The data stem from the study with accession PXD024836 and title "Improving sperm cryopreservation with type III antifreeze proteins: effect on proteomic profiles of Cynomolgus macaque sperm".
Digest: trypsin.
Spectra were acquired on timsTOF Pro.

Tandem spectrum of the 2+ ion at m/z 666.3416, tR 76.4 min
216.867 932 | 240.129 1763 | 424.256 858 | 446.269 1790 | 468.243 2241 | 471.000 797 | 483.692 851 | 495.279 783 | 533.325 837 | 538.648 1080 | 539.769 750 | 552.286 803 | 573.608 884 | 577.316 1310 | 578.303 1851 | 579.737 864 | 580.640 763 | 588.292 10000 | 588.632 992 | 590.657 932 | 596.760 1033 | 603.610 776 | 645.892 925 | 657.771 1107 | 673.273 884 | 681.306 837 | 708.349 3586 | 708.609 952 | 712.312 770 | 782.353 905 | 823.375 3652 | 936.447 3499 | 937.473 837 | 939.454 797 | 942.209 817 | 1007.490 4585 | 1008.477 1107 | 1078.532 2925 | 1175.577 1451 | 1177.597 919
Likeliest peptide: GVPAALDMMLTGR
Confidence: 99%
Close rivals: -
Modifications: none
Molecular formula: C56H98N16O17S2
Bonds covered: 8 of 12
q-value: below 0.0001
Observed mass: 1330.669 Da
Cleavage: one end was not made by the enzyme
Order taken from the database: G1-V2, L10-R13
Explained peaks:
  446.269 y4
  468.243 int(PAALD)
  539.769 y10²⁺
  577.316 y5
  588.292 y11²⁺
  708.349 y6
  823.375 y7
  936.447 y8
  1007.490 y9
  1078.532 y10
  1175.577 y11